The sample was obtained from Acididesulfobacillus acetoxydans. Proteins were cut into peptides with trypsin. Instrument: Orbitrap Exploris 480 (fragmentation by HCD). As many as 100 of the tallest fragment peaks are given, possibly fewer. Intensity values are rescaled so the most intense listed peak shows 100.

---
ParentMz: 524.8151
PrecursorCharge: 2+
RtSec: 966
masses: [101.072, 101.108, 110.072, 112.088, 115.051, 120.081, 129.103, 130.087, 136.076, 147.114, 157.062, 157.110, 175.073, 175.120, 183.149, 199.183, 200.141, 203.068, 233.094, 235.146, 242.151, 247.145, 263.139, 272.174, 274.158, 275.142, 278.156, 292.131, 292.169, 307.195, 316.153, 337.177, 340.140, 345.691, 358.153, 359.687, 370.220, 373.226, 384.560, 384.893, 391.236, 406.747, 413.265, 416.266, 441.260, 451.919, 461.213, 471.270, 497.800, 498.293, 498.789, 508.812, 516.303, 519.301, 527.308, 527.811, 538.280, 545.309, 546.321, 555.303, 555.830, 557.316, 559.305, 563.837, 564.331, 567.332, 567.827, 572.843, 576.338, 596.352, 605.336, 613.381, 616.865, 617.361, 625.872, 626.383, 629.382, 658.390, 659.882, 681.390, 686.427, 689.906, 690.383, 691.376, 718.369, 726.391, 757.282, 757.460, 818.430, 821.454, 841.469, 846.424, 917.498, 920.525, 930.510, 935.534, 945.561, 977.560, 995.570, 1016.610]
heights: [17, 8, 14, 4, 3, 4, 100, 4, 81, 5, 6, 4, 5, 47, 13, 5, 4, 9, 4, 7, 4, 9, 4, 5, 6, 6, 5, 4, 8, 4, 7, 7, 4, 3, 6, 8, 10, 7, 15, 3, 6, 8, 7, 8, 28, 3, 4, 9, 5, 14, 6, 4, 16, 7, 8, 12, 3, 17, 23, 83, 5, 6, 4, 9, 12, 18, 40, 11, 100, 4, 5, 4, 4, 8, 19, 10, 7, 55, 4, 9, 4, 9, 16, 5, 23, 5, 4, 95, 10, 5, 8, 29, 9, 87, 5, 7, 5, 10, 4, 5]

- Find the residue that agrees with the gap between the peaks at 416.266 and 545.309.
  Peak-to-peak difference 129.043; matches glutamate (E), residue mass 129.043.

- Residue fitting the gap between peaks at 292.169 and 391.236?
  The spacing comes out at 99.067. That corresponds to valine (V), residue mass 99.068.

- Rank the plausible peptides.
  {"KYVLEQLR": 0.99}

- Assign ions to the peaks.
  101.07 [immonium Q] | 101.11 [a_1] | 112.09 [immonium R-NH3] | 136.08 [immonium Y] | 157.11 [y_1-H2O] | 175.12 [y_1] | 274.16 [b_2-H2O] | 275.14 [b_2-NH3] | 292.17 [b_2] | 373.23 [b_3-H2O] | 391.24 [b_3] | 416.27 [y_3] | 516.30 [p-NH3^2+] | 545.31 [y_4] | 658.39 [y_5] | 757.46 [y_6] | 920.53 [y_7]
Probable co-eluting peptide: RVGGANYQVPIEVRPERR (4+), giving 370.22 [b_4] | 441.26 [b_5] | 555.30 [b_6] | 557.32 [y_4] | 718.37 [b_7] | 846.42 [b_8]